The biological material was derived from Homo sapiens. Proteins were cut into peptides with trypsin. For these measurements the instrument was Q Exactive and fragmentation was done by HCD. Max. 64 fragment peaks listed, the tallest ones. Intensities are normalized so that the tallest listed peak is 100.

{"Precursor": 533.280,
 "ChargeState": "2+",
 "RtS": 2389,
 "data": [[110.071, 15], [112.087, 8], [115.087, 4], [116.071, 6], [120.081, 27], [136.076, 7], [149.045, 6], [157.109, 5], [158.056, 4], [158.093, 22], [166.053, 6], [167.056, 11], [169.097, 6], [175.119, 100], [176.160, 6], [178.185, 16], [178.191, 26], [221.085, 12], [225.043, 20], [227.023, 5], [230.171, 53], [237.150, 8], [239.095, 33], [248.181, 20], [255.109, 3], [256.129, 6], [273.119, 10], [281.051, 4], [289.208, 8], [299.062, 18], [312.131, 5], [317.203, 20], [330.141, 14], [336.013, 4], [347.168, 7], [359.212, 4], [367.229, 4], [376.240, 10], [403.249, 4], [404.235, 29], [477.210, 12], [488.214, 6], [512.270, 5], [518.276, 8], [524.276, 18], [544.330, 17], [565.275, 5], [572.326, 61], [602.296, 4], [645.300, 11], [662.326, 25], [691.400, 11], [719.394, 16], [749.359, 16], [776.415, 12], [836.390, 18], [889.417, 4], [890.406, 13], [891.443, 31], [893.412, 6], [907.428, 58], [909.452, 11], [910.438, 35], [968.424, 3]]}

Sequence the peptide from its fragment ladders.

A neutral mass of 1064.545 Da follows from the precursor at m/z 533.280 with charge 2+.

y ladder, starting at 19.018 for water plus a proton, read from the C-terminus:
y1 175.119: +156.101 = R
y3 347.168: +172.049 = a gap consistent with D + G
y5 565.275: +218.107 = a gap consistent with A + F
y6 662.326: +97.051 = P
y7 749.359: +87.033 = S
Beyond the last y ion, up to the whole peptide (MH+): 316.19 = S with the terminal +229.16

Here is the b series, read from the N-terminus and starting from a proton (1.007):
b1 317.203: +316.196 = S with the terminal +229.16
b2 404.235: +87.032 = S
b4 572.326: +168.091 = a gap consistent with A + P
b5 719.394: +147.068 = F
b6 776.415: +57.021 = G
b7 891.443: +115.028 = D
Final b -> MH+ less water: 156.10 = R

b 572.326 plus y 565.275 differs from the neutral mass plus two protons by 71.04 = A

Answer: the peptide is (tmt)-SSPAFGDR, with calculated mass 1064.545 Da.

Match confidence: confident
Peak assignments: 112.087 [Imm-R-NH3]; 120.081 [Imm-F]; 157.109 [y1-H2O]; 158.093 [y1-NH3]; 169.097 [internal-PA]; 175.119 [y1]; 230.171 [cleaved tag]; 256.129 [internal-SPA]; 273.119 [y2-NH3]; 289.208 [a1]; 317.203 [b1]; 330.141 [y3-NH3]; 347.168 [y3]; 376.240 [a2]; 404.235 [b2]; 477.210 [y4-NH3]; 488.214 [internal-PAFGD]; 524.276 [precursor-H2O 2+]; 544.330 [a4]; 565.275 [y5]; 572.326 [b4]; 645.300 [y6-NH3]; 662.326 [y6]; 691.400 [a5]; 719.394 [b5]; 749.359 [y7]; 776.415 [b6]; 891.443 [b7]